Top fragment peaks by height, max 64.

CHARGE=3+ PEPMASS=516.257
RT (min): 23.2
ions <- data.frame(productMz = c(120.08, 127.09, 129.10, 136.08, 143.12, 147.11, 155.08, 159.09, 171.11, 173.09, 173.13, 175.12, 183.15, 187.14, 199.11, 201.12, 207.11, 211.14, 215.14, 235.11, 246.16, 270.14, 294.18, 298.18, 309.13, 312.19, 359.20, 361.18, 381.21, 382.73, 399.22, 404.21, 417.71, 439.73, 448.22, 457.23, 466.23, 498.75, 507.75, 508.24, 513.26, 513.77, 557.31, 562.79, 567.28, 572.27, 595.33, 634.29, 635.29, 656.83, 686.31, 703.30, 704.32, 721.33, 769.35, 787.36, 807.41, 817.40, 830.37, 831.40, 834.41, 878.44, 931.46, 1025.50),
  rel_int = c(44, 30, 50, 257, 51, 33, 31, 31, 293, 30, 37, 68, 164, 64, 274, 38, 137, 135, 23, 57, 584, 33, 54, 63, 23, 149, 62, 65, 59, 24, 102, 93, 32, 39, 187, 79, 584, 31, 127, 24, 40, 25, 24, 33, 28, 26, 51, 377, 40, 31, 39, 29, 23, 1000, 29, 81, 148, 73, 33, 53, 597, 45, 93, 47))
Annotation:
y1: 175.12
y3: 359.20
y5: 595.33
y7: 807.41
y7++: 404.21
y8: 878.44
y8++: 439.73
y9: 1025.50
y9++: 513.26
y10++: 562.79
y12++: 656.83
b2: 235.11
a2: 207.11
F immonium: 120.08
Y immonium: 136.08
Rank 1: YASTVFAPDHVPSR
Match confidence: 0.90
Bonds covered: 8 of 13 | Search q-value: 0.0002 | Observed mass: 1545.749 Da
Likely co-fragmented peptide: TPLSWSDAR (2+), giving b2 199.11, y2 246.16, b3 312.19, y3 361.18, b4 399.22, y4 448.22, y5 634.29, y6 721.33, b7 787.36, y7 834.41, y8 931.46

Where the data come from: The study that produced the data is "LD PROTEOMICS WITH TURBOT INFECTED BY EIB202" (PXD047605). Biological source: Scophthalmus maximus. Sample conditions: material: liver lipid droplets; time: 48 hours post-injection; treatment: PBS injection (control). Digestion was done with trypsin. The fragmentation method was HCD, and the measurements were made on Q Exactive HF.